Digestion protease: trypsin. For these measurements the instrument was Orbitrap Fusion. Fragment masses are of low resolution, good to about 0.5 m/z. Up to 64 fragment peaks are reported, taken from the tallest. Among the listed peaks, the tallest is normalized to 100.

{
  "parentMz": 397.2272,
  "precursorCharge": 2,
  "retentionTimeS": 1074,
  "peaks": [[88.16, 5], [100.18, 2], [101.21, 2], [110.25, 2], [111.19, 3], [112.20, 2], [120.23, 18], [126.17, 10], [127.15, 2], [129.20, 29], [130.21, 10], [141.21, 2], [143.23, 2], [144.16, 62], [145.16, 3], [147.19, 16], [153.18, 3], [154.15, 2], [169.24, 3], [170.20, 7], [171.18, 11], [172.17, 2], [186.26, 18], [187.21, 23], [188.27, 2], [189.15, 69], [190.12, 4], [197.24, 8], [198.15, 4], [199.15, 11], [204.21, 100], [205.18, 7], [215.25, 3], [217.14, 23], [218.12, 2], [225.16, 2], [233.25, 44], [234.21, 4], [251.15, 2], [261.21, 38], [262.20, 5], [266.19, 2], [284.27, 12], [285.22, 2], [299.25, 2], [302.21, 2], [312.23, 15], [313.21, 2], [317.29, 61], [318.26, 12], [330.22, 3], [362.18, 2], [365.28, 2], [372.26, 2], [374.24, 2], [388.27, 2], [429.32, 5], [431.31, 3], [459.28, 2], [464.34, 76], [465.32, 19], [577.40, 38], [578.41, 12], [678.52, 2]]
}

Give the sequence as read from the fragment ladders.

Neutral mass 792.440 Da (precursor m/z 397.2272, 2+).

y series, C-terminal end first, starting from the mass of water plus a proton (19.018):
y1 147.19: +128.17 = K/Q
y2 204.21: +57.02 = G
y3 317.29: +113.08 = L/I
y4 464.34: +147.05 = F
y5 577.40: +113.06 = L/I
From: last y ion; to: whole peptide (MH+); difference: 216.05 = possibly D + T, or E + S

b ions read from the N-terminal end; the starting point is a proton (1.007):
b2 217.14: +216.13 = possibly D + T, or E + S
b3 330.22: +113.08 = L/I

What the steps support is [216.13 Da]LFLG(K/Q); they leave the rest open. L stands for leucine or isoleucine, which have the same mass.

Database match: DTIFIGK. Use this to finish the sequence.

DT accounts for the 216.13 gap (calc. 216.075).
Total: 792.438 Da calculated, 792.440 Da from the precursor.

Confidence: confident
Explained peaks:
* 147.19 = y1
* 204.21 = y2
* 317.29 = y3
* 464.34 = y4
* 577.40 = y5
* 217.14 = b2
* 330.22 = b3
* 129.20 = y1-H2O
* 186.26 = y2-H2O
* 187.21 = y2-NH3
* 199.15 = b2-H2O
* 312.23 = b3-H2O
* 88.16 = a1
* 189.15 = a2
* 120.23 = imm(F)
* 465.32 = y4 isotope
* 578.41 = y5 isotope